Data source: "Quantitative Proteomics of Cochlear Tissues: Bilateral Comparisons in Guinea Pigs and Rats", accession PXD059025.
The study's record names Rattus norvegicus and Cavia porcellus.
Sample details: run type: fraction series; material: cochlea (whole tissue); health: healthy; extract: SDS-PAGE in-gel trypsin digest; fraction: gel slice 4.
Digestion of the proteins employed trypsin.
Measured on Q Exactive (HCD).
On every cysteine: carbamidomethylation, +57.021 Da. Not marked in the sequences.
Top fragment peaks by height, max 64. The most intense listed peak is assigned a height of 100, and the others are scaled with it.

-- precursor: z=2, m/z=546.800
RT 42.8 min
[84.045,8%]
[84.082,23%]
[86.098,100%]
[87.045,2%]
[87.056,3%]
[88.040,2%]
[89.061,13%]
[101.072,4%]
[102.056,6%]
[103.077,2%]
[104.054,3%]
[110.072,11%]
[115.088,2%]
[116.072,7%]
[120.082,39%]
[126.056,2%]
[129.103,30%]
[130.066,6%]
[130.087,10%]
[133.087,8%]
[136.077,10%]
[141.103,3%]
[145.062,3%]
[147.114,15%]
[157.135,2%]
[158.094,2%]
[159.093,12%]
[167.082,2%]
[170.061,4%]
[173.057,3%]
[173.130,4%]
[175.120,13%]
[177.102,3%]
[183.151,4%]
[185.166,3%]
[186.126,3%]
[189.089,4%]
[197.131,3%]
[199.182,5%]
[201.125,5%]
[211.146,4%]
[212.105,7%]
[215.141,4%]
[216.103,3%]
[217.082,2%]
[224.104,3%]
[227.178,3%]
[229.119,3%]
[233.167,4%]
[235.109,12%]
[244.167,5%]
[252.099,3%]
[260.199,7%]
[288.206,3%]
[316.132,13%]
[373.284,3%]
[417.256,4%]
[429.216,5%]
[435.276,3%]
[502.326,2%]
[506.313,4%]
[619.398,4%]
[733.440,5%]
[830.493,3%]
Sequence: DFPNLAFIR
Estimated probability: 99%
Molecular formula: C52H77N13O13 | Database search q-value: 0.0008 | From protein: Prolargin (Prelp, Q9EQP5) | Location: 259-267 | Protein's organism: Rattus norvegicus
Fragment assignments:
86.098: L/I immonium
87.056: N immonium
88.040: a1
120.082: F immonium
158.094: y1-NH3
175.120: y1
235.109: a2
288.206: y2
435.276: y3
506.313: y4
619.398: y5
733.440: y6
830.493: y7